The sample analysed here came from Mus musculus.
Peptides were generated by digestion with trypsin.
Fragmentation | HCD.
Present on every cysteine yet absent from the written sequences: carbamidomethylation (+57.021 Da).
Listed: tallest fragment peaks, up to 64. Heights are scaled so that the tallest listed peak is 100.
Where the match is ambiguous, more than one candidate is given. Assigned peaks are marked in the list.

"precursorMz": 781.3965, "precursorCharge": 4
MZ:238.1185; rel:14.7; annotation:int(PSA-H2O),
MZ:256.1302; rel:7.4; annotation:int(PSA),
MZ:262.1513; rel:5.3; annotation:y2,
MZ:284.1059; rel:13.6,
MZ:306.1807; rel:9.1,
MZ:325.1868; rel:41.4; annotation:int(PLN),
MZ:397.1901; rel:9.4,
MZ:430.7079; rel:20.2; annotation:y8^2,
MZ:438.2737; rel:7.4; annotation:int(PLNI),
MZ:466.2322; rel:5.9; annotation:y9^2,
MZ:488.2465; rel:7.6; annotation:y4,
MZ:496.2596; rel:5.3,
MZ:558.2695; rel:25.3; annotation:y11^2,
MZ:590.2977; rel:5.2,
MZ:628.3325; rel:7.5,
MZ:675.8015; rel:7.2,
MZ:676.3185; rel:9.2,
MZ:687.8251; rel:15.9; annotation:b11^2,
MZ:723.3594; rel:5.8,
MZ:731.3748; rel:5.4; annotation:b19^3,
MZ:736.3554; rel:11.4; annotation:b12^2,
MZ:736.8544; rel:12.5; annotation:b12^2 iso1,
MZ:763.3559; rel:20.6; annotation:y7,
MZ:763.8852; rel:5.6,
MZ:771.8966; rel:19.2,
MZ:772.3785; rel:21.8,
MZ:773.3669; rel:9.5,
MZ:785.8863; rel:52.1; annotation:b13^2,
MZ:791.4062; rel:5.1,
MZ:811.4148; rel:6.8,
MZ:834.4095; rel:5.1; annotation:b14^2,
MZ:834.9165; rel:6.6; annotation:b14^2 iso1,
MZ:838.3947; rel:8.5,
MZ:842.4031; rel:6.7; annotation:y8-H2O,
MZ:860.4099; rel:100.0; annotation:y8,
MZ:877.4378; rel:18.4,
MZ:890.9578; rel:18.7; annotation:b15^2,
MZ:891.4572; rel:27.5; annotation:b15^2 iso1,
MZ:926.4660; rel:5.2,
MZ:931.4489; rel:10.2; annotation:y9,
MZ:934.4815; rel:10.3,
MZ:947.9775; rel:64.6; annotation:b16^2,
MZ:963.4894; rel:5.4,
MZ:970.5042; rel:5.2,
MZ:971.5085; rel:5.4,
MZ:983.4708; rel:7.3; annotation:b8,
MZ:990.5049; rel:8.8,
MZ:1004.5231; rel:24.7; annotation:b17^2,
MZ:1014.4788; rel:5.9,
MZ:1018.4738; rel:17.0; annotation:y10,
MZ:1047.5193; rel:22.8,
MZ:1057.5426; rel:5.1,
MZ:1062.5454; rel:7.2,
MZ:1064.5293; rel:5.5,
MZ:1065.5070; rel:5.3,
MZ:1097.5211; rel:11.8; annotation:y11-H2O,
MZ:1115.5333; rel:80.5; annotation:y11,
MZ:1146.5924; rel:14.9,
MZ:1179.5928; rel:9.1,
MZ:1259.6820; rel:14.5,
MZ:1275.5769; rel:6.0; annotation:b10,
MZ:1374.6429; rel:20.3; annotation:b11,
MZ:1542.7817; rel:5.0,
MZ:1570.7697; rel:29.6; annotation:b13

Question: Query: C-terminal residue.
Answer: The residue is arginine (R).

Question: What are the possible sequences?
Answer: IYDPNHSRYEVPVPLNIPSAPSSTPESR
Assignment confidence: very strong, 99%

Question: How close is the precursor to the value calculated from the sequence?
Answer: Error in ppm: +3.2 (calculated m/z 781.3940).

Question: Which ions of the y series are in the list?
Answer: y2, y4, y7, y8, y9, y10 and y11.